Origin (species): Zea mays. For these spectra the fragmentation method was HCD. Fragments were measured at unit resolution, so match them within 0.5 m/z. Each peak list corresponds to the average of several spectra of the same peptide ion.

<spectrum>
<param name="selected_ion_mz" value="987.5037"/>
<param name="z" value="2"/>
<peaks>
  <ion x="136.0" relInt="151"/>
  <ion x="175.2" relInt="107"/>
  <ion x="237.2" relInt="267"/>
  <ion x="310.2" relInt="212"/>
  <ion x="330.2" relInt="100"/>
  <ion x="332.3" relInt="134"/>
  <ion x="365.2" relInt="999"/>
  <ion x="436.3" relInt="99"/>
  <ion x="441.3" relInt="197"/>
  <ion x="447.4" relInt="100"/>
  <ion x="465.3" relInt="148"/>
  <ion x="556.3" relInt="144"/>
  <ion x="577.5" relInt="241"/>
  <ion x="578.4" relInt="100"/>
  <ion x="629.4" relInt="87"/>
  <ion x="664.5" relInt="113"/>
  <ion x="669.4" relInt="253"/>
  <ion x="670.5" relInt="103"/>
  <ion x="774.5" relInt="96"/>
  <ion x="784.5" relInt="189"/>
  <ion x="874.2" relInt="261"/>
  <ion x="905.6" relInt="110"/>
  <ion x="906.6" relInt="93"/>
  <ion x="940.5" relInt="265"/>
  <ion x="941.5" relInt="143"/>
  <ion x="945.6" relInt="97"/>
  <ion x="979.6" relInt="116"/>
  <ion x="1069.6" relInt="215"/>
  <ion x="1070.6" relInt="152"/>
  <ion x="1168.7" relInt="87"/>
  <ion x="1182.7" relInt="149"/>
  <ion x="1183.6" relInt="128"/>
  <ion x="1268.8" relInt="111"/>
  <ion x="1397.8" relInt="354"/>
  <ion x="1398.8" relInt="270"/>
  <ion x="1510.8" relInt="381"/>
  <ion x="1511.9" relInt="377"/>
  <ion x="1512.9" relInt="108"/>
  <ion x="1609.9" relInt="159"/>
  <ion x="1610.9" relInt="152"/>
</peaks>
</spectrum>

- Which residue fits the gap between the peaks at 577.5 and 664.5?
  gap=87.0; residue=serine (S); residue mass=87.0

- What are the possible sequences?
  NLHVLSQIEGVDLDMYK
Match confidence: very high, 99%

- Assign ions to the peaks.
  310.2 = y2, 441.3 = y3, 556.3 = y4, 669.4 = y5, 784.5 = y6, 940.5 = y8, 1069.6 = y9, 1182.7 = y10, 1397.8 = y12, 1510.8 = y13, 1609.9 = y14, 874.2 = y15(2+), 365.2 = b3, 577.5 = b5, 664.5 = b6, 905.6 = b8, 447.4 = b4-NH3, 774.5 = b7-H2O, 436.3 = a4, 136.0 = immonium Y, 578.4 = b5 iso1, 670.5 = y5 iso1, 941.5 = y8 iso1, 1070.6 = y9 iso1, 1183.6 = y10 iso1, 1398.8 = y12 iso1, 1511.9 = y13 iso1, 1610.9 = y14 iso1

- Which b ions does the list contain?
  b3, b5, b6 and b8.

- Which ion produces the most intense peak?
  What appears at m/z 365.2 is b3, namely the first 3 residues (NLH), charge 1+.

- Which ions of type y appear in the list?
  y2, y3, y4, y5, y6, y8, y9, y10, y12, y13, y14 and y15.

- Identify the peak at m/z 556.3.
  At m/z 556.3 the ion is y4, which denotes the last 4 residues (DMYK), charge 1+.